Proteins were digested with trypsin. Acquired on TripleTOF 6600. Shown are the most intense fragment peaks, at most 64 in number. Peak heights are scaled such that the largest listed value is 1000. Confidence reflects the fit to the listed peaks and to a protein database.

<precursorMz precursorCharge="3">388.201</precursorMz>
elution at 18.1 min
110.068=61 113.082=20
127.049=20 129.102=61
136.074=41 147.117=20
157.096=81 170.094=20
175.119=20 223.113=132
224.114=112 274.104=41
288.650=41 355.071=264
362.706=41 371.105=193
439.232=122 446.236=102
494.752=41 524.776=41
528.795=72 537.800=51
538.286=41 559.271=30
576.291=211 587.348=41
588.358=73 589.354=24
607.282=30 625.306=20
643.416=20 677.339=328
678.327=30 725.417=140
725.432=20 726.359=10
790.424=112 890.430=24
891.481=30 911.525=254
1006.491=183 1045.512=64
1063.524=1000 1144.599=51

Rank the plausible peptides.
VGDTITHYTR
ID confidence: secure, 99%
Close rivals: none

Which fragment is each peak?
129.102  a(2)
136.074  Y immonium
157.096  b(2)
175.119  y(1)
274.104  internal-GDT
288.650  y(4)(2+)
439.232  y(3)
446.236  y(7)(2+)
494.752  y(8)-H2O(2+)
559.271  y(4)-NH3
576.291  y(4)
677.339  y(5)
790.424  y(6)
891.481  y(7)
1006.491  y(8)
1045.512  y(9)-H2O
1063.524  y(9)

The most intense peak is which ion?
Identity of m/z 1063.524: y(9) - the last 9 residues (GDTITHYTR), charge 1+.

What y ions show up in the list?
y1, y3, y4, y5, y6, y7, y8 and y9.